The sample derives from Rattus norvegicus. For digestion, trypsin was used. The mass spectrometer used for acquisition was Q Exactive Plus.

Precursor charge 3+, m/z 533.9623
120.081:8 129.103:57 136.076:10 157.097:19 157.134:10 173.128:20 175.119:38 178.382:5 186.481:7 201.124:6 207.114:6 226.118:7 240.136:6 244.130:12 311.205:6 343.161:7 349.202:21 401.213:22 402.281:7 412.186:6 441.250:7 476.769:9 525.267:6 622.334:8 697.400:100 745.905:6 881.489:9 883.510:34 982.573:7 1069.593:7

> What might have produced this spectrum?
VGSLSSSVSVPAKPER (0.99)

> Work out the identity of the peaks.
{"a2": 129.10, "b2": 157.10, "int. SL-CO": 173.13, "y1": 175.12, "int. SL": 201.12, "b3-H2O": 226.12, "b3": 244.13, "y6++": 349.20, "y3": 401.21, "y12++": 622.33, "y6": 697.40, "y8": 883.51, "y9": 982.57, "y10": 1069.59}

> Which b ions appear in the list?
b2 and b3.

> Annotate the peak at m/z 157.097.
m/z 157.097: b2, the first 2 residues (VG), charge 1+.

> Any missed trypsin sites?
It has none.